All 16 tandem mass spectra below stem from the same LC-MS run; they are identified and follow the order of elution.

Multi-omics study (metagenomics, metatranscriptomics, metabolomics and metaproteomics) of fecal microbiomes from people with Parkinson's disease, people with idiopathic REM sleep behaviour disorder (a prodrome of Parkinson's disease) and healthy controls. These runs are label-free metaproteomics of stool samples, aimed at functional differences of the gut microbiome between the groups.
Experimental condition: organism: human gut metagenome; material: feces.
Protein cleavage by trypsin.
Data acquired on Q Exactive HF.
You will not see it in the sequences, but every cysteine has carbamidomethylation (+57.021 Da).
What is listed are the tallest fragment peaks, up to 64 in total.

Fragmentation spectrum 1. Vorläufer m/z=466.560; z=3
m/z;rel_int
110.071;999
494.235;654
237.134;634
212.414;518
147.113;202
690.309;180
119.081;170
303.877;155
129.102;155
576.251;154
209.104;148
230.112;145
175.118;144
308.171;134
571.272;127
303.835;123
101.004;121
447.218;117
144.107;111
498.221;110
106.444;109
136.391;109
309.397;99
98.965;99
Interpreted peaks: 147.113: y1 +K, 447.218: y4 +NGE, 690.309: y6 +NE, 237.134: b2 +VH, 308.171: b3 +A, 494.235: b5 +GE, 129.102: y1-H2O, 209.104: int. HA, 110.071: Imm-H
Best candidate: VHAGEITNENGEK (confidence 0.99)

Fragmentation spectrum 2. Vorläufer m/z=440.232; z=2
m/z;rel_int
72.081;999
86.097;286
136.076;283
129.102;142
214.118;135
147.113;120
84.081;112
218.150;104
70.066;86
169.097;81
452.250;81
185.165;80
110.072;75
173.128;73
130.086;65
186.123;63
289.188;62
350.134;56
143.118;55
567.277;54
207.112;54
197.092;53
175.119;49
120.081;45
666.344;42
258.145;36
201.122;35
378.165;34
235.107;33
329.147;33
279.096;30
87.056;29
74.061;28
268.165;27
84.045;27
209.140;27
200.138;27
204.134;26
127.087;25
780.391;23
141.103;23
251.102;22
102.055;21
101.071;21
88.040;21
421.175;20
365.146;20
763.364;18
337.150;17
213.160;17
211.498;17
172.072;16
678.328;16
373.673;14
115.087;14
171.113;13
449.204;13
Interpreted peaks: 147.113: y1 +K, 218.150: y2 +A, 289.188: y3 +A, 452.250: y4 +Y, 567.277: y5 +D, 666.344: y6 +V, 780.391: y7 +N, 214.118: b2 +VN, 129.102: y1-H2O, 130.086: y1-NH3, 200.138: y2-H2O, 201.122: y2-NH3, 763.364: y7-NH3, 197.092: b2-NH3, 186.123: a2, 207.112: int. YA-CO, 235.107: int. YA, 251.102: int. DY-CO, 279.096: int. DY, 329.147: int. NVD, 350.134: int. DYA, 378.165: int. VDY, 449.204: int. VDYA, 72.081: Imm-V, 84.081: Imm-K-NH3, 87.056: Imm-N, 88.040: Imm-D, 136.076: Imm-Y
Best candidate: VNVDYAAK (confidence 0.99)

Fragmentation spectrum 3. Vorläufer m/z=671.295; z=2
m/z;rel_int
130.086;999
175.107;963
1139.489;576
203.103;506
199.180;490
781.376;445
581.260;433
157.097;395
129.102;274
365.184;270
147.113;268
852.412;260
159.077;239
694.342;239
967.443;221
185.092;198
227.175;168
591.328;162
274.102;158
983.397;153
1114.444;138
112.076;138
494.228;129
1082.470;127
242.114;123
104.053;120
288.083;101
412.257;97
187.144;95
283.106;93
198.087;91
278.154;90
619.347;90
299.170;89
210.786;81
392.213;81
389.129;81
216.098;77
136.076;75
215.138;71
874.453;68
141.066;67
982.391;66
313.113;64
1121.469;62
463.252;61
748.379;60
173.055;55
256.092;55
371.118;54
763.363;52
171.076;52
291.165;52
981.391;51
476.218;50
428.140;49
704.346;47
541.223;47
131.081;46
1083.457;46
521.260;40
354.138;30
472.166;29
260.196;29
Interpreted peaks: 147.113: y1 +K, 278.154: y2 +M, 365.184: y3 +S, 494.228: y4 +E, 581.260: y5 +S, 694.342: y6 +L, 781.376: y7 +S, 852.412: y8 +A, 967.443: y9 +D, 1082.470: y10 +D, 1139.489: y11 +G, 203.103: b2 +TT, 129.102: y1-H2O, 130.086: y1-NH3, 476.218: y4-H2O, 763.363: y7-H2O, 1121.469: y11-H2O, 185.092: b2-H2O, 242.114: b3-H2O, 472.166: b5-H2O, 175.107: a2, 131.081: int. TG-CO, 141.066: int. TG-H2O, 159.077: int. TG, 173.055: int. GD, 256.092: int. TGD-H2O, 274.102: int. TGD, 288.083: int. GDD, 389.129: int. TGDD, 104.053: Imm-M
Best candidate: TTGDDASLSESMK (confidence 0.99)

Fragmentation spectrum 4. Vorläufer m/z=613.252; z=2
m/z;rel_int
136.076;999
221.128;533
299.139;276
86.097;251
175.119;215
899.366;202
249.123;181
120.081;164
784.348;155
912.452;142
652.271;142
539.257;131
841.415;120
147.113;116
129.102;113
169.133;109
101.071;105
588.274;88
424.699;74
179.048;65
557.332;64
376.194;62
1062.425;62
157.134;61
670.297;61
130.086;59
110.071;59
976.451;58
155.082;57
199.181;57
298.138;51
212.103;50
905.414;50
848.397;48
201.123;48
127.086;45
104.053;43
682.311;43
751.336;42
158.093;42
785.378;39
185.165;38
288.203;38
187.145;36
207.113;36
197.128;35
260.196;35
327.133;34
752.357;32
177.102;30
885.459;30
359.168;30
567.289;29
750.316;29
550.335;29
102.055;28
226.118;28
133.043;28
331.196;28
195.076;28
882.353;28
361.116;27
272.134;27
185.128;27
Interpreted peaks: 175.119: y1 +R, 376.194: y3 +SN, 539.257: y4 +Y, 670.297: y5 +M, 899.366: y7 +DN, 1062.425: y8 +Y, 327.133: b2 +YY, 158.093: y1-NH3, 272.134: y2-NH3, 359.168: y3-NH3, 299.139: a2, 361.116: int. DNM, 104.053: Imm-M, 136.076: Imm-Y
Best candidate: YYDNMYSNR (confidence 0.99)

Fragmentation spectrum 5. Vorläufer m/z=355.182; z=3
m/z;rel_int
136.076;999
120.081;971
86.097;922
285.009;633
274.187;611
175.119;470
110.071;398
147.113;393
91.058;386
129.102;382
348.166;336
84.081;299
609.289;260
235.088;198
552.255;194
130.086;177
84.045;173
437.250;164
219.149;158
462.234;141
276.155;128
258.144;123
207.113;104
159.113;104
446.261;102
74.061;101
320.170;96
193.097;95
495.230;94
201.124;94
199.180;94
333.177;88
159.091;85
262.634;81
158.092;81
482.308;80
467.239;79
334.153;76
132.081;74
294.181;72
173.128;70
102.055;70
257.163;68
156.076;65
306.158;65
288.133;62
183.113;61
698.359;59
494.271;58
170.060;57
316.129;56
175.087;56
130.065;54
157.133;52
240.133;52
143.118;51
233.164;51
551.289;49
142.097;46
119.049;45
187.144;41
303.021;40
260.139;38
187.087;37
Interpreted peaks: 175.119: y1 +R, 274.187: y2 +V, 437.250: y3 +Y, 494.271: y4 +G, 551.289: y5 +G, 698.359: y6 +F, 158.092: y1-NH3, 257.163: y2-NH3, 348.166: b3-H2O, 495.230: b4-H2O, 552.255: b5-H2O, 102.055: a1, 201.124: a2, 84.045: Imm-E-H2O, 110.071: Imm-H, 120.081: Imm-F, 136.076: Imm-Y
Best candidate: EVHFGGYVR (confidence 0.99)

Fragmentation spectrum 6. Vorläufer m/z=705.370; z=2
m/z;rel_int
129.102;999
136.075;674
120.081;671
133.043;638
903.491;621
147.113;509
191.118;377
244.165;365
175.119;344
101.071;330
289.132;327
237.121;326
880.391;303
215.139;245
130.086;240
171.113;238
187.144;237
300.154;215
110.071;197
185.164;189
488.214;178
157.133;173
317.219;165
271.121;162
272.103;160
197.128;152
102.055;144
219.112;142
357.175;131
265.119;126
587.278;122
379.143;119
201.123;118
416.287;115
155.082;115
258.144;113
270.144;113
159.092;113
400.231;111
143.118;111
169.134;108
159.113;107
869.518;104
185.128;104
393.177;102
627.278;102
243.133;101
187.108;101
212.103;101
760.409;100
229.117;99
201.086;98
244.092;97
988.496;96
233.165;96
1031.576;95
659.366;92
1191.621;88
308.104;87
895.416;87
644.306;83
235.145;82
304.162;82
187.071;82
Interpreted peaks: 147.113: y1 +K, 317.219: y3 +GI, 416.287: y4 +V, 659.366: y6 +NE, 903.491: y8 +PF, 1031.576: y9 +K, 1191.621: y10 +C, 219.112: b2 +AF, 379.143: b3 +C, 129.102: y1-H2O, 130.086: y1-NH3, 191.118: a2, 488.214: int. PFNE, 587.278: int. PFNEV, 644.306: int. PFNEVG, 102.055: Imm-E, 120.081: Imm-F, 133.043: Imm-C(cam)
Best candidate: AFCKPFNEVGIK (confidence 0.99)

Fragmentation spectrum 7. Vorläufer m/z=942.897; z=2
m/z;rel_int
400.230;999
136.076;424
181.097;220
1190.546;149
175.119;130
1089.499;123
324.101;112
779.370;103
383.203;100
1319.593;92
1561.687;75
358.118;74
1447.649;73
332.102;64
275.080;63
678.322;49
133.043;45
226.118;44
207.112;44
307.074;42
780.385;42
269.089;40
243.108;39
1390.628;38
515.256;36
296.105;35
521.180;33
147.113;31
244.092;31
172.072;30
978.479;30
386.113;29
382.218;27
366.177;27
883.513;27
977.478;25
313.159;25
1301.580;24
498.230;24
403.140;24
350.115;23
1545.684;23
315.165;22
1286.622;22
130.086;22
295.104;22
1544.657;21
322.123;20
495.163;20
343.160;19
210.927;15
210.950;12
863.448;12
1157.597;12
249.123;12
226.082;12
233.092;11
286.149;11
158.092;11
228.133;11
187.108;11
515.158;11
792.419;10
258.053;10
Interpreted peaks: 175.119: y1 +R, 400.230: y3 +PQ, 515.256: y4 +D, 678.322: y5 +Y, 779.370: y6 +T, 1089.499: y8 +FY, 1190.546: y9 +T, 1319.593: y10 +E, 1390.628: y11 +A, 1447.649: y12 +G, 1561.687: y13 +N, 324.101: b2 +YC, 495.163: b4 +NG, 158.092: y1-NH3, 286.149: y2-NH3, 382.218: y3-H2O, 383.203: y3-NH3, 498.230: y4-NH3, 1301.580: y10-H2O, 1544.657: y13-NH3, 296.105: a2, 172.072: int. NG, 226.118: int. PQ, 243.108: int. NGA, 249.123: int. TF, 275.080: int. CN, 332.102: int. CNG, 403.140: int. CNGA, 133.043: Imm-C(cam), 136.076: Imm-Y
Best candidate: YCNGAETFYTYDPQR (confidence 0.99)

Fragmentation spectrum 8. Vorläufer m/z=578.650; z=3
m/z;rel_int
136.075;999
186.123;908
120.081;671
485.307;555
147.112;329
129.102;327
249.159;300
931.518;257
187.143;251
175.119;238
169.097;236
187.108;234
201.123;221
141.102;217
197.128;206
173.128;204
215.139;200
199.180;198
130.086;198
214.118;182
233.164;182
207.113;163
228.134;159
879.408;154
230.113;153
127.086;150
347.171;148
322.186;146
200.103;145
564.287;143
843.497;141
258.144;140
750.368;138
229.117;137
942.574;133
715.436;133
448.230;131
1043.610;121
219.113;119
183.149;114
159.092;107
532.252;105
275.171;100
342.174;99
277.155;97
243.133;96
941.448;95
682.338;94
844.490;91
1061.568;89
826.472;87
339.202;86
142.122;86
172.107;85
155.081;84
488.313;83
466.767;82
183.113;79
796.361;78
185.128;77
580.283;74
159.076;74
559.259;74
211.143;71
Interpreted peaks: 147.112: y1 +K, 275.171: y2 +Q, 485.307: y4 +PL, 466.767: y9^2, 1061.568: y10 +E, 214.118: b2 +NV, 342.174: b3 +Q, 129.102: y1-H2O, 130.086: y1-NH3, 258.144: y2-NH3, 186.123: a2, 339.202: int. PLQ, 347.171: int. QAF, 120.081: Imm-F
Best candidate: NVQAFIEGPGHVPLQK (confidence 0.90)

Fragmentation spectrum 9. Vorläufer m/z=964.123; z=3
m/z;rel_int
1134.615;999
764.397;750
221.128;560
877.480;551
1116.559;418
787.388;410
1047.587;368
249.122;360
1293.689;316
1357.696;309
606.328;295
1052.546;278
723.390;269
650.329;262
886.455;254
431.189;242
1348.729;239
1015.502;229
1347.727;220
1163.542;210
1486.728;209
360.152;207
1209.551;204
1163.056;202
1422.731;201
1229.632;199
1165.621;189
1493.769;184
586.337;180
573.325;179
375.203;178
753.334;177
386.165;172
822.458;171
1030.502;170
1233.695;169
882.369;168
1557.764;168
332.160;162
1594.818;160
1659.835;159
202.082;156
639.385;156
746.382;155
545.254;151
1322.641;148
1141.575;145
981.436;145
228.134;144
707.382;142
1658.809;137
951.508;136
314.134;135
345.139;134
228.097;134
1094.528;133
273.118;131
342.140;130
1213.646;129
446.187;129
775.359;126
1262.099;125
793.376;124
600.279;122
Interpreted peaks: 650.329: y5, 787.388: y6 +H, 886.455: y7 +V, 1015.502: y8 +E, 1116.559: y9 +T, 1229.632: y10 +L, 1357.696: y12 +GA, 1486.728: y13 +E, 1557.764: y14 +A, 1658.809: y15 +T, 1030.502: y19^2, 360.152: b4, 431.189: b5 +A, 723.390: y6-CH4SO, 822.458: y7-CH4SO, 1052.546: y9-CH4SO, 1293.689: y12-CH4SO, 1422.731: y13-CH4SO, 1493.769: y14-CH4SO, 1594.818: y15-CH4SO, 228.097: b3-H2O, 342.140: b4-H2O, 273.118: int. SNA
Best candidate: ASSNAEDGVSSVQTAEGALTEVHSM(ox)LQR (confidence 0.90)
Likely co-fragmented peptide: TFTTENVSGIIGTGGTMLK (2+, m/z 964.00): 249.122: b2, 606.328: y6, 764.397: y8, 793.376: b7, 877.480: y9, 1047.587: y11, 1134.615: y12, 1233.695: y13, 1347.727: y14

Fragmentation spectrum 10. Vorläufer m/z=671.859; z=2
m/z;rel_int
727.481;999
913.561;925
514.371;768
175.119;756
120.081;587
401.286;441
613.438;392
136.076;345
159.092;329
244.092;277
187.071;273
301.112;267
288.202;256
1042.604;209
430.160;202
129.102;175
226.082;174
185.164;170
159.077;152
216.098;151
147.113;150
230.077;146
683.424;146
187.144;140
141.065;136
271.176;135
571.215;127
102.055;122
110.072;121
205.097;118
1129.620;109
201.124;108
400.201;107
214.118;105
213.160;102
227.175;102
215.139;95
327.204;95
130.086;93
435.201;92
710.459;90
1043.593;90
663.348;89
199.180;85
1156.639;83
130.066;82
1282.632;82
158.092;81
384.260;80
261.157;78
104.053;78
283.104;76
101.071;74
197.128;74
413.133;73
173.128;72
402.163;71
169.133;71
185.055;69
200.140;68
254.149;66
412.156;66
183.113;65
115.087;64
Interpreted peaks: 175.119: y1 +R, 288.202: y2 +L, 401.286: y3 +L, 514.371: y4 +I, 613.438: y5 +V, 727.481: y6 +N, 913.561: y7 +W, 1042.604: y8 +E, 1156.639: y9 +N, 187.071: b2 +AD, 301.112: b3 +N, 430.160: b4 +E, 158.092: y1-NH3, 271.176: y2-NH3, 384.260: y3-NH3, 710.459: y6-NH3, 283.104: b3-H2O, 413.133: b4-NH3, 159.077: a2, 402.163: a4, 663.348: prec-NH3^2, 185.164: int. VI-CO, 199.180: int. IL-CO, 213.160: int. VI, 214.118: int. NV, 216.098: int. NE-CO, 226.082: int. NE-H2O, 227.175: int. IL, 230.077: int. DN, 244.092: int. NE, 327.204: int. NVI, 102.055: Imm-E, 159.092: Imm-W
Best candidate: ADNEWNVILLR (confidence 0.99)

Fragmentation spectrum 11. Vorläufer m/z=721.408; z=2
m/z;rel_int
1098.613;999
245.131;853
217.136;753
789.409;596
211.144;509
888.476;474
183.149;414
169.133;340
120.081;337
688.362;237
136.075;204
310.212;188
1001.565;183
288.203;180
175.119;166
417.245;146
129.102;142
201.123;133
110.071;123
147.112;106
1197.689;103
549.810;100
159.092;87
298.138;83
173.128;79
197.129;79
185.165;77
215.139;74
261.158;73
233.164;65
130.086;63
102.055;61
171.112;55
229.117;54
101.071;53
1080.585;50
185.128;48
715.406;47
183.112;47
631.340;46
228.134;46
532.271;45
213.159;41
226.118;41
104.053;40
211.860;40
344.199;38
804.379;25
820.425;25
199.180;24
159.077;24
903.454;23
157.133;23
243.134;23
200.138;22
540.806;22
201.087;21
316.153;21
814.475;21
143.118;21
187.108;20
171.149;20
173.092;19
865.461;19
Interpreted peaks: 175.119: y1 +R, 288.203: y2 +L, 417.245: y3 +E, 532.271: y4 +D, 631.340: y5 +V, 688.362: y6 +G, 789.409: y7 +T, 888.476: y8 +V, 1001.565: y9 +L, 1098.613: y10 +P, 549.810: y10^2, 1197.689: y11 +V, 245.131: b2 +IM, 344.199: b3 +V, 540.806: y10-H2O^2, 217.136: a2, 159.077: int. TG, 169.133: int. VP-CO, 173.128: int. VT-CO, 183.112: int. VT-H2O, 183.149: int. PL-CO, 185.165: int. LV-CO, 197.129: int. VP, 201.123: int. VT, 211.144: int. PL, 213.159: int. LV, 215.139: int. EL-CO, 243.134: int. EL, 310.212: int. VPL, 102.055: Imm-E, 104.053: Imm-M
Best candidate: IMVPLVTGVDELR (confidence 0.99)

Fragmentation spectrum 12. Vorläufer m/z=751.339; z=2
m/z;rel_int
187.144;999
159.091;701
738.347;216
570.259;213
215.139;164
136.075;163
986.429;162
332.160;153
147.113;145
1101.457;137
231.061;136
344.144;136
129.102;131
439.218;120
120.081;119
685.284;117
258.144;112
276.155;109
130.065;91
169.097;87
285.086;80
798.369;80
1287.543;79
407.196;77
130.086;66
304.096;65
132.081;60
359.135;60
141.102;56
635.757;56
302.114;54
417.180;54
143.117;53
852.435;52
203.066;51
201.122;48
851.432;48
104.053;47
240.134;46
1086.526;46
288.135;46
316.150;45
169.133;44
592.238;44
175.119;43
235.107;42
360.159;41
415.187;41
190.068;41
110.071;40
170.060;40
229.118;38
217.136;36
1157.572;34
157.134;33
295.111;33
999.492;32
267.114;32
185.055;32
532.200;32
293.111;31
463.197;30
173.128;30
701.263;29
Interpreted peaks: 147.113: y1 +K, 276.155: y2 +E, 439.218: y3 +Y, 570.259: y4 +M, 685.284: y5 +D, 798.369: y6 +I, 986.429: y8 +GM, 1101.457: y9 +D, 1287.543: y10 +W, 215.139: b2 +TL, 129.102: y1-H2O, 130.086: y1-NH3, 258.144: y2-H2O, 635.757: y10-NH3^2, 187.144: a2, 201.122: int. ID-CO, 229.118: int. ID, 267.114: int. MY-CO, 293.111: int. YE, 295.111: int. MY, 302.114: int. WD, 304.096: int. DGM, 359.135: int. WDG, 360.159: int. MID, 417.180: int. DGMI, 104.053: Imm-M, 136.075: Imm-Y, 159.091: Imm-W
Best candidate: TLWDGMIDMYEK (confidence 0.99)
Likely co-fragmented peptide: DDIASFLPAYMEK (2+, m/z 750.36): 231.061: b2, 344.144: b3, 407.196: y3, 738.347: y6, 851.432: y7

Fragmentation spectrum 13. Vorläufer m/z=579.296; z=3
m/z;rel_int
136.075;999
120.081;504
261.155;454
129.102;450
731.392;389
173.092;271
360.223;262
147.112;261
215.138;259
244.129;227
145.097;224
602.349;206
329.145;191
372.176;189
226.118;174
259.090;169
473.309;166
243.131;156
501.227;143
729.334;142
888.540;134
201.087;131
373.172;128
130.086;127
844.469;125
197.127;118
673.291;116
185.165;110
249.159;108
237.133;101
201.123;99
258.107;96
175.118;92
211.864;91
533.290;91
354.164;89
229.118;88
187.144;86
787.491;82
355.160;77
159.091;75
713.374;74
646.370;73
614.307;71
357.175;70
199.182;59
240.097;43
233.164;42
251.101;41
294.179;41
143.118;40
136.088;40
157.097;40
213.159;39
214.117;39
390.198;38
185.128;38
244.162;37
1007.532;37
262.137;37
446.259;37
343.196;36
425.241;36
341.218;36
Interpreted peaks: 147.112: y1 +K, 261.155: y2 +N, 360.223: y3 +V, 473.309: y4 +L, 602.349: y5 +E, 731.392: y6 +E, 844.469: y7 +L, 1007.532: y8 +Y, 173.092: b2 +TA, 244.129: b3 +A, 373.172: b4 +E, 501.227: b5 +Q, 614.307: b6 +I, 729.334: b7 +D, 129.102: y1-H2O, 130.086: y1-NH3, 343.196: y3-NH3, 713.374: y6-H2O, 226.118: b3-H2O, 355.160: b4-H2O, 145.097: a2, 185.165: int. LV-CO, 201.087: int. AE, 201.123: int. ID-CO, 213.159: int. LV, 214.117: int. VN, 215.138: int. LE-CO, 229.118: int. ID, 240.097: int. EQ-H2O, 243.131: int. LE, 258.107: int. EQ, 259.090: int. EE, 329.145: int. AEQ, 354.164: int. LEE-H2O, 357.175: int. QID, 372.176: int. LEE, 136.075: Imm-Y
Best candidate: TAAEQIDYLEELVNK (confidence 0.99)

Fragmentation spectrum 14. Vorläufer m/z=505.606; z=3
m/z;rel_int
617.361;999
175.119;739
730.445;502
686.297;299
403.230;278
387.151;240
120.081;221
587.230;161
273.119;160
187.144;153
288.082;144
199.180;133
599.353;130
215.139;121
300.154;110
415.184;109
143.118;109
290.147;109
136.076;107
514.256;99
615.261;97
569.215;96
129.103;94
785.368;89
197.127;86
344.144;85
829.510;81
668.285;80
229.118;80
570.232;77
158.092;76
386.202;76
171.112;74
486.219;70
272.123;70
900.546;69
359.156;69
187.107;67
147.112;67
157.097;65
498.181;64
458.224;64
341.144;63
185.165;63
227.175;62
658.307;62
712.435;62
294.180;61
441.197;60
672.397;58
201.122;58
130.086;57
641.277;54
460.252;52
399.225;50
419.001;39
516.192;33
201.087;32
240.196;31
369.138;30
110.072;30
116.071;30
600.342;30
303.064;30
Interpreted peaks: 175.119: y1 +R, 290.147: y2 +D, 403.230: y3 +L, 617.361: y5 +LT, 730.445: y6 +I, 829.510: y7 +V, 900.546: y8 +A, 157.097: b2 +VG, 272.123: b3 +D, 387.151: b4 +D, 486.219: b5 +V, 615.261: b6 +E, 686.297: b7 +A, 785.368: b8 +V, 158.092: y1-NH3, 273.119: y2-NH3, 386.202: y3-NH3, 599.353: y5-H2O, 712.435: y6-H2O, 369.138: b4-H2O, 668.285: b7-H2O, 129.103: a2, 359.156: a4, 458.224: a5, 658.307: a7, 143.118: int. AV-CO, 171.112: int. AV, 187.144: int. LT-CO, 197.127: int. LT-H2O, 199.180: int. IL-CO, 201.087: int. EA, 201.122: int. VE-CO, 215.139: int. LT, 227.175: int. IL, 229.118: int. VE, 288.082: int. GDD, 300.154: int. VEA, 344.144: int. DVE, 399.225: int. VEAV, 415.184: int. DVEA
Best candidate: VGDDVEAVILTLDR (confidence 0.99)

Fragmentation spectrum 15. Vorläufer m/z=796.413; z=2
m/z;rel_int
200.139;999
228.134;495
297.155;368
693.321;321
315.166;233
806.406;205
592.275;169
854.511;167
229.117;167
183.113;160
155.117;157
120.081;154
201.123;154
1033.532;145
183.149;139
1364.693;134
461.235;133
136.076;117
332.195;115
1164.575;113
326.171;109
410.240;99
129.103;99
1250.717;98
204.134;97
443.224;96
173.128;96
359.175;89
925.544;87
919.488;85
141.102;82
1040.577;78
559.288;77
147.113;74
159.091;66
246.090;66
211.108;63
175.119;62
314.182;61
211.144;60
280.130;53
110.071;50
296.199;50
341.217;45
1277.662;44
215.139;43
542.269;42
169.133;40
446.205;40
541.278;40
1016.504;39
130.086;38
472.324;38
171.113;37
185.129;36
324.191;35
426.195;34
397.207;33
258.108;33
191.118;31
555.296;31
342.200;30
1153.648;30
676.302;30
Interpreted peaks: 147.113: y1 +K, 204.134: y2 +G, 332.195: y3 +Q, 461.235: y4 +E, 592.275: y5 +M, 693.321: y6 +T, 806.406: y7 +L, 919.488: y8 +L, 1033.532: y9 +N, 1164.575: y10 +M, 1277.662: y11 +L, 1364.693: y12 +S, 228.134: b2 +NI, 315.166: b3 +S, 559.288: b5 +LM, 129.103: y1-H2O, 130.086: y1-NH3, 314.182: y3-H2O, 443.224: y4-H2O, 676.302: y6-NH3, 1016.504: y9-NH3, 211.108: b2-NH3, 297.155: b3-H2O, 410.240: b4-H2O, 541.278: b5-H2O, 542.269: b5-NH3, 200.139: a2, 173.128: int. IS-CO, 183.113: int. IS-H2O, 201.123: int. IS, 215.139: int. LT, 246.090: int. MN, 258.108: int. EQ, 341.217: int. NLL, 359.175: int. LMN, 446.205: int. SLMN
Best candidate: NISLMNLLTMEQGK (confidence 0.99)

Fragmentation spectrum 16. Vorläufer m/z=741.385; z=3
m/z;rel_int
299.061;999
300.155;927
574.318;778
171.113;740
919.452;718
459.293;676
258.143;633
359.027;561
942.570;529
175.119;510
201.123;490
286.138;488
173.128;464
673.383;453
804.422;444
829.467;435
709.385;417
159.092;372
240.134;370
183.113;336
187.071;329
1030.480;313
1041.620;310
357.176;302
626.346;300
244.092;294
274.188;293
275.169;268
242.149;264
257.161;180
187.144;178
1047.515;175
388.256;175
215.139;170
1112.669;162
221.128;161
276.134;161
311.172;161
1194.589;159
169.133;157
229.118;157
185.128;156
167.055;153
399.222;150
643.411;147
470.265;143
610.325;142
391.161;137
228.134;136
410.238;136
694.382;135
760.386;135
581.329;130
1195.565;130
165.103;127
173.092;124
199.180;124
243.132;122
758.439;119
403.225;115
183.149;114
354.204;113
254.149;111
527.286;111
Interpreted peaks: 275.169: y2 +QK, 388.256: y3 +L, 459.293: y4 +A, 574.318: y5 +D, 673.383: y6 +V, 804.422: y7 +M, 919.452: y8 +D, 1047.515: y9 +Q, 1194.589: y10 +F, 171.113: b2 +LG, 300.155: b3 +E, 399.222: b4 +V, 470.265: b5 +A, 527.286: b6 +G, 626.346: b7 +V, 257.161: y2-H2O, 258.143: y2-NH3, 1030.480: y9-NH3, 709.385: b8-H2O, 228.134: int. VAG, 286.138: int. GEV, 357.176: int. GEVA, 391.161: int. FQD
Best candidate: LGEVAGVTVTTFQDMVDALQK (confidence 0.99)